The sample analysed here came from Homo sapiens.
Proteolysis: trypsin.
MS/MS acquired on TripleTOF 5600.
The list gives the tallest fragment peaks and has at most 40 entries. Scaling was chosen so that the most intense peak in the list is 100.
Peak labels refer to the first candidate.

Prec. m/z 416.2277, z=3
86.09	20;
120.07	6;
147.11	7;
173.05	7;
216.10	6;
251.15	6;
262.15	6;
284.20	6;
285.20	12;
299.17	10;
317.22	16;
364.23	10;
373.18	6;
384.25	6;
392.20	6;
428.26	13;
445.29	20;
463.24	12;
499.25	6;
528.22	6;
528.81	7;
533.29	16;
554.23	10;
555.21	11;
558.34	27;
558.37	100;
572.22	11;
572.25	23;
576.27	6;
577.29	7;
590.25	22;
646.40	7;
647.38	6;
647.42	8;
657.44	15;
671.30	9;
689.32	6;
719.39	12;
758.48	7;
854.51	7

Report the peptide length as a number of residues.
12 residues long.

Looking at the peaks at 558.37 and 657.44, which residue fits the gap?
The gap comes to 99.07. The residue that fits is valine (V), residue mass 99.07.

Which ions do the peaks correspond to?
{"317.22": "y3", "428.26": "y4-NH3", "445.29": "y4", "528.81": "y10-H2O^2", "558.37": "y5", "590.25": "b6", "657.44": "y6", "689.32": "b7", "758.48": "y7"}

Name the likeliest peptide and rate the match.
GDTTNTVLQGLK, 99%

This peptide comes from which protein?
Collagen alpha-1(XII) chain (COL12A1, Q99715), residues 863 to 874.